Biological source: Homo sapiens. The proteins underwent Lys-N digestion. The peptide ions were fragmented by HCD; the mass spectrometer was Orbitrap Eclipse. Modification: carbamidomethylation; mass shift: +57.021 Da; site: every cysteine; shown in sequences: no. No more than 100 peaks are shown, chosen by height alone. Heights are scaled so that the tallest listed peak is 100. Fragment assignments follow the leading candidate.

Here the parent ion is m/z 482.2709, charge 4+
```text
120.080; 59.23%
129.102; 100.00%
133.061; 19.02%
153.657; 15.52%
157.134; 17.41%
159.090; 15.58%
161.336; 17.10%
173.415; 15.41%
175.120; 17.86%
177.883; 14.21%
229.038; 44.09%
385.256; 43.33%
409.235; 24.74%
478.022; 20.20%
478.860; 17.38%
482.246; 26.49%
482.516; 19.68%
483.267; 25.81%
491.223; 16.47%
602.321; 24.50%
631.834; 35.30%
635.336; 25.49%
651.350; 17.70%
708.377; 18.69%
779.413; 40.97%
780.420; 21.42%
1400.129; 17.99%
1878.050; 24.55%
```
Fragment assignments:
mz,ion
385.26,y3
651.35,y5
708.38,y6
779.41,y7
129.10,b2 2+
409.24,b7-NH3 2+
780.42,y7 M+1
Proposed sequence: KKHQALQAEIAGHEPRI
Match confidence: 90%
Monoisotopic mass: 1925.0595 Da
Source protein: Spectrin alpha chain, non-erythrocytic 1 (SPTAN1, Q13813)
Species: Homo sapiens
Order not shown by the fragments: H3-I10, H13-E14, P15-I17